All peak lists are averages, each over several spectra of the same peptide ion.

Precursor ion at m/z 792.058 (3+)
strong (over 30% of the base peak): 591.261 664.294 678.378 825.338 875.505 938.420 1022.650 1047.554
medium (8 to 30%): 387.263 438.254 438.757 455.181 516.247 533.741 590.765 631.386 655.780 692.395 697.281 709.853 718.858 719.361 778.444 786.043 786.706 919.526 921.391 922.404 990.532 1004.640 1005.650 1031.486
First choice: DPNQNQQIQNFGDPFLMVIR, secure
PTMs: none
Calculated mass: 2373.1536 Da
Share of listed intensity explained: 57%
Bond coverage: 10 of 19
Peak assignments:
387.263: y3
438.254: y7++
438.757: y7++ iso1
455.181: b4
631.386: y5
697.281: b6
709.853: y12-H2O++
718.858: y12++
719.361: y12++ iso1
778.444: y6
786.043: prec-H2O+++
825.338: b7
875.505: y7
921.391: b8-NH3
938.420: b8
990.532: y8
1047.554: y9

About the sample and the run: The origin of the sample is Zea mays. Fragmentation technique: CID.